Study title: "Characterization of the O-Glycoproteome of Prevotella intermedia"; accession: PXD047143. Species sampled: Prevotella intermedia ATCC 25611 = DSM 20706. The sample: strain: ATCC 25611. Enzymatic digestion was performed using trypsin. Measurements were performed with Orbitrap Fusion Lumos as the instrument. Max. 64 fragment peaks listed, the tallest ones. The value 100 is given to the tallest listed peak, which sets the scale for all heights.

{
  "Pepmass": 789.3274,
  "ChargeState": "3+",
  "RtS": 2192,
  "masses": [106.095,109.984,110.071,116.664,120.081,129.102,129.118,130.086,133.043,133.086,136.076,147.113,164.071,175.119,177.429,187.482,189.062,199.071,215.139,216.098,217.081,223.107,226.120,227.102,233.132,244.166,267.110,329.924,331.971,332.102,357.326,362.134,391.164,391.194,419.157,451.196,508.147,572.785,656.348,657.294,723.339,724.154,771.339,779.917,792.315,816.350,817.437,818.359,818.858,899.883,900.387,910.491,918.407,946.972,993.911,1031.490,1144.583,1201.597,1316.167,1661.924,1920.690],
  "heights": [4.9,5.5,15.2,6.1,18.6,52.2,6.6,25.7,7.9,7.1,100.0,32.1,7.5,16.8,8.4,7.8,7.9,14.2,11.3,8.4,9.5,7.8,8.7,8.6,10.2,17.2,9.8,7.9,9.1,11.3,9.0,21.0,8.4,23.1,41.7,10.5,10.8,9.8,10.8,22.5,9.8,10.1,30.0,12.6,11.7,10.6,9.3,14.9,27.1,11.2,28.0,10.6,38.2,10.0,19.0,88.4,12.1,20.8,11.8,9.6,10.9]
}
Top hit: ESYGMYC[+57.0215]C[+57.0215]NGILFNHESER (confidence 99%)
Chemical formula: C99H144N28O34S3
Theoretical neutral mass: 2364.9562 Da
Error: +1.8 ppm
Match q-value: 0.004
Protein's organism: Prevotella intermedia
Residues the ladder does not order: E1-S2, G4-M5, C7-N9, H15-E16, S17-E18
Annotated peaks: 175.119 = y1+ +R; 391.194 = y3+ +SE; 657.294 = y5+ +HE; 771.339 = y6+ +N; 918.407 = y7+ +F; 1031.490 = y8+ +L; 1144.583 = y9+ +I; 572.785 = y9++; 1201.597 = y10+ +G; 818.359 = y13++ +C[+57.0215]C[+57.0215]N; 899.883 = y14++ +Y; 993.911 = y16++ +GM; 217.081 = b2+ +ES; 900.387 = y7-H2O+; 451.196 = y7-NH3++; 199.071 = b2-H2O+; 362.134 = b3-H2O+; 419.157 = b4-H2O+; 267.110 = internal HE; 332.102 = internal C[+57.0215]NG; 110.071 = immonium H; 120.081 = immonium F; 133.043 = immonium C(cam); 136.076 = immonium Y; 818.858 = y13++ 13C